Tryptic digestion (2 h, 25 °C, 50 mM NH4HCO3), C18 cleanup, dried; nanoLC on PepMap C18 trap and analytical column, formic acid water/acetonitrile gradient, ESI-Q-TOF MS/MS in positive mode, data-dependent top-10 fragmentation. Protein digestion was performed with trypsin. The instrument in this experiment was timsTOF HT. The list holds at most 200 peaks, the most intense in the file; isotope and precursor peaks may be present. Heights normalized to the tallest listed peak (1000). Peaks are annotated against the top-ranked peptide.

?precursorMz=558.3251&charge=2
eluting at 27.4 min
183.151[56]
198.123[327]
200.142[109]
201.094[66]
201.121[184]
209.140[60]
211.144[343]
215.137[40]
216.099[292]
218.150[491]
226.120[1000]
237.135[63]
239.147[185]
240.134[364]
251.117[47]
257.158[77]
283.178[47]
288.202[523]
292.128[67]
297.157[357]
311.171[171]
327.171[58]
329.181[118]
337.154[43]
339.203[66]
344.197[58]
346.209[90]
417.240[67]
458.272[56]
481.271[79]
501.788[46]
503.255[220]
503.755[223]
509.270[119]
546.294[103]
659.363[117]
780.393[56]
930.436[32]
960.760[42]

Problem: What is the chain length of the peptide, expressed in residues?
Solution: 9 residues long.

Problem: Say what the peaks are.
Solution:
m/z 288.20: y2
m/z 417.24: y3
m/z 546.29: y4
m/z 659.36: y5
m/z 458.27: y7^2
m/z 501.79: y8^2
m/z 201.12: b2
m/z 329.18: b3
m/z 311.17: b3-H2O

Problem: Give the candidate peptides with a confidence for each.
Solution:
  LSQKLEEIR (99%)

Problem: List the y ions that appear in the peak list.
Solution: y2, y3, y4, y5, y7 and y8.

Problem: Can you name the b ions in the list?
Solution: b2 and b3.

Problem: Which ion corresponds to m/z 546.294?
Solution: m/z 546.294 is identified as y4, representing the last 4 residues (EEIR), charge 1+.